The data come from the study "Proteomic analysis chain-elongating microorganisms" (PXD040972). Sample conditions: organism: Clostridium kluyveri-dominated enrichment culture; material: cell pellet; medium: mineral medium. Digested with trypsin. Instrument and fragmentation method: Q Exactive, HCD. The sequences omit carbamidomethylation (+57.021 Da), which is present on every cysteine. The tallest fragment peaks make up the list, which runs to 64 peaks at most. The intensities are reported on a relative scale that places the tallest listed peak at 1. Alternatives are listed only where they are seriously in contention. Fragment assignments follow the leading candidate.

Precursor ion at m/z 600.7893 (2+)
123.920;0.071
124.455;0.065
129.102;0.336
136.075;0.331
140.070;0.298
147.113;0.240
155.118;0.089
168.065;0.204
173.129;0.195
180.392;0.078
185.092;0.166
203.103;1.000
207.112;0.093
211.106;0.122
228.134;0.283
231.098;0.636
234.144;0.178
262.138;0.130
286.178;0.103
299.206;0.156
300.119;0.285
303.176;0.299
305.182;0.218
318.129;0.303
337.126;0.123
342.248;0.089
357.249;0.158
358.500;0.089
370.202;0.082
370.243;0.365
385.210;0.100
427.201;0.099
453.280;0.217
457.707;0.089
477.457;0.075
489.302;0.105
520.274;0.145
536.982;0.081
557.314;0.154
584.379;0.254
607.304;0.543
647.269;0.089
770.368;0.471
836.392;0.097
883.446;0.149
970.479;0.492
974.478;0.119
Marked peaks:
- 147.113: y1
- 234.144: y2
- 305.182: y3
- 520.274: y6
- 607.304: y7
- 770.368: y8
- 883.446: y9
- 970.479: y10
- 231.098: b2
- 318.129: b3
- 129.102: y1-H2O
- 300.119: b3-H2O
- 203.103: a2
- 136.075: Y immonium
Best candidate: TESLYSSGAASK
Assignment confidence: 99%
Modifications: none; Precursor mass error: -2.5 ppm; Share of listed intensity explained: 53%; Order not shown by the fragments: T1-E2, S7-A9